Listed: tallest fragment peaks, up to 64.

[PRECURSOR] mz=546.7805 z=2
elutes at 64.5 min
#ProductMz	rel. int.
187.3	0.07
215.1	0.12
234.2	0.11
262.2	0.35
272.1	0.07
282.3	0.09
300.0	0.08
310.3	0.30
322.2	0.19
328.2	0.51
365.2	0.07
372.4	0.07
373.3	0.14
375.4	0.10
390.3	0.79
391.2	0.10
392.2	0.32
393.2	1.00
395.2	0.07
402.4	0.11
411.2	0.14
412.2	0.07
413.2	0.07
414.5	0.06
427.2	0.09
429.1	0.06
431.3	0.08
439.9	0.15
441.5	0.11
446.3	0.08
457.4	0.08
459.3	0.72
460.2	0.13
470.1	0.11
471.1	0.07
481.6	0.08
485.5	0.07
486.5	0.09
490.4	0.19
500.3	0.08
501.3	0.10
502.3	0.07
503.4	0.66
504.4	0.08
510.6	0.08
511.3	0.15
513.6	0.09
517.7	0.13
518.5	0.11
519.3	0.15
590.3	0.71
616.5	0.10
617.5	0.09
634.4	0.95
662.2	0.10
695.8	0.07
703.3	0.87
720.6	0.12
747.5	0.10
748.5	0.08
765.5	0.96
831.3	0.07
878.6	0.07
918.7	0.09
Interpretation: [Acetyl]-ATLMMLQSR (0.99)
Modified residues: acetylation on the N-terminus
Chemical formula: C45H81N13O14S2
Precursor neutral mass: 1091.546 Da
Ion assignments: y6 at 765.5 | y5 at 634.4 | b6 at 703.3 | y3 at 390.3 | b4 at 459.3 | b5 at 590.3 | y4 at 503.4 | b3 at 328.2 | y2 at 262.2 | b3-H2O at 310.3 | y8++ at 490.4 | y7++ at 439.9 | y3-NH3 at 373.3 | b4 13C at 460.2 | b2 at 215.1 | y3 13C at 391.2 | y4 13C at 504.4 | y4-H2O at 485.5 | y7 at 878.6 | b7 at 831.3 | y3-H2O at 372.4 | a2 at 187.3

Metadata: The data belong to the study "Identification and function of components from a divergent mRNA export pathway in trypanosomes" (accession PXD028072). This one is from Trypanosoma cruzi Dm28c. Digestion was done with trypsin. Data acquired on LTQ Orbitrap XL ETD. Fragments were measured at unit resolution, so match them within 0.5 m/z.